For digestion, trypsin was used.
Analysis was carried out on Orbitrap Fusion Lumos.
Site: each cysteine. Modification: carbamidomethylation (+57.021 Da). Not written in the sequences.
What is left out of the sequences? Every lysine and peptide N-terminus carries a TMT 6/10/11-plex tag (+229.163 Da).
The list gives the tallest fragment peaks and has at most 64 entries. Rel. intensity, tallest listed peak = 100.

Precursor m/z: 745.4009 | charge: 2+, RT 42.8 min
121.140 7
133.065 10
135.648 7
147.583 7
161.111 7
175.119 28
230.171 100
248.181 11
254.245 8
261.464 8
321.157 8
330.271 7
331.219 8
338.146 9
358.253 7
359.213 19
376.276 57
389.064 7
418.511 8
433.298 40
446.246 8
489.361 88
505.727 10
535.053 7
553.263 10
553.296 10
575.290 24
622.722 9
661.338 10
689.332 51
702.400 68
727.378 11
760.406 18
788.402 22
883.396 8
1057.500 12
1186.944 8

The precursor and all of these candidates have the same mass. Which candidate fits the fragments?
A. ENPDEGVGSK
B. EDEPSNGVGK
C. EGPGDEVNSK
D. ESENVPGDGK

D

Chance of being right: 0.99
Ions assigned: 230.171 = whole tag, 331.219 = a1, 359.213 = b1, 376.276 = y1, 433.298 = y2, 446.246 = b2, 575.290 = b3, 661.338 = a4, 689.332 = b4, 702.400 = y5, 760.406 = a5, 788.402 = b5, 1057.500 = b8